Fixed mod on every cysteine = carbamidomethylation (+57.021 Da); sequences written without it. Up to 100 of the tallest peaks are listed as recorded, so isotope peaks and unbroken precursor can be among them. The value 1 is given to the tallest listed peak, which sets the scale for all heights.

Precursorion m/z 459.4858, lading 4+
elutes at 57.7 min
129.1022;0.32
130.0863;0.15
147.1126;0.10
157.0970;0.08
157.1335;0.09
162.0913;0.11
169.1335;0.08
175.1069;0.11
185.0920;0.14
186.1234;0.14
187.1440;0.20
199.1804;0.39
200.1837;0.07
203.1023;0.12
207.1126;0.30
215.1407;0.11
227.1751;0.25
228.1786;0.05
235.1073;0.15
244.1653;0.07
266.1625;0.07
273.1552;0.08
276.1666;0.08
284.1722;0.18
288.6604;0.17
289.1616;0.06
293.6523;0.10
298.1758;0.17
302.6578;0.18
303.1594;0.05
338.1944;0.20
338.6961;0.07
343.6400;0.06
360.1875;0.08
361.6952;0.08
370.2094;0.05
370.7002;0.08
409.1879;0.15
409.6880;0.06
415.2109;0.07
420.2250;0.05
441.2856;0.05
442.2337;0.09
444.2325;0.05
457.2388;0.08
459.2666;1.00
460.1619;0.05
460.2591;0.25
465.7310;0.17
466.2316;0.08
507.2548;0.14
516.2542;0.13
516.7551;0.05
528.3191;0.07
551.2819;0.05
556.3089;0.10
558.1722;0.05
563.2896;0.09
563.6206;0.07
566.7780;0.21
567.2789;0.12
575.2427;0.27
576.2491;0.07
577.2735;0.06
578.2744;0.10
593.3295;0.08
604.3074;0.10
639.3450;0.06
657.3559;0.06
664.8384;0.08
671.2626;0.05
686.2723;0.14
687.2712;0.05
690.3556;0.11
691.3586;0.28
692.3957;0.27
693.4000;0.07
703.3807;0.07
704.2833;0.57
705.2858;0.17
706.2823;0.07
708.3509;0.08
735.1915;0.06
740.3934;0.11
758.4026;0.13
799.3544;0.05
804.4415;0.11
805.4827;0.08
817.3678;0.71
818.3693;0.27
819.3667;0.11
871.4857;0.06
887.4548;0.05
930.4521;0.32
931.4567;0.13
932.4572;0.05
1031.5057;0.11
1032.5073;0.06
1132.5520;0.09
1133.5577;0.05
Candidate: FSGKSPVTTLLECMHK
Estimated confidence: very high, 99%
Could also be: none in contention
PTMs: only the fixed ones; Chemical formula: C80H131N21O24S2; Calculated mass: 1833.9117 Da; Matched intensity: 65%; Backbone bonds with an ion: 14 of 15; Protein: Double-stranded RNA-specific adenosine deaminase (ADAR, P55265); Measured neutral mass: 1833.914 Da
Peak assignments: 129.1022 = y1-H2O, 130.0863 = y1-NH3, 147.1126 = y1, 157.0970 = int. SP-CO, 175.1069 = int. TT-CO, 185.0920 = int. SP, 186.1234 = int. GK, 187.1440 = int. TL-CO, 199.1804 = int. LL-CO, 200.1837 = int. LL-CO isotope, 203.1023 = int. TT, 207.1126 = a2, 215.1407 = int. TL, 227.1751 = int. LL, 228.1786 = int. LL isotope, 235.1073 = b2, 266.1625 = y2-H2O, 273.1552 = int. SGK, 284.1722 = y2, 293.6523 = b6-H2O++, 298.1758 = int. PVT, 302.6578 = b6++, 303.1594 = b6++ isotope, 343.6400 = y5-H2O++, 360.1875 = int. SGKS, 370.2094 = int. GKSP, 409.1879 = y6++, 409.6880 = y6++ isotope, 415.2109 = y3, 420.2250 = b4, 444.2325 = b9-H2O++, 465.7310 = y7++, 466.2316 = y7++ isotope, 507.2548 = b5, 516.2542 = y8++, 516.7551 = y8++ isotope, 563.2896 = y15+++, 563.6206 = y15+++ isotope, 566.7780 = y9++, 567.2789 = y9++ isotope, 575.2427 = y4, 576.2491 = y4 isotope, 604.3074 = b6, 664.8384 = y11++, 686.2723 = y5-H2O, 687.2712 = y5-H2O isotope, 703.3807 = b7, 704.2833 = y5, 705.2858 = y5 isotope, 708.3509 = y12++, 799.3544 = y6-H2O, 817.3678 = y6, 818.3693 = y6 isotope, 819.3667 = y6 2nd isotope, 887.4548 = b9-H2O, 930.4521 = y7, 931.4567 = y7 isotope, 932.4572 = y7 2nd isotope, 1031.5057 = y8, 1032.5073 = y8 isotope, 1132.5520 = y9, 1133.5577 = y9 isotope

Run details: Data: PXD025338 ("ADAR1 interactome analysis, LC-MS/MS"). Sample from Homo sapiens. Recorded for this sample: strain: HEK-293T; material: cells. Cleaved with trypsin. The peptide ions were fragmented by HCD; the mass spectrometer was Q Exactive.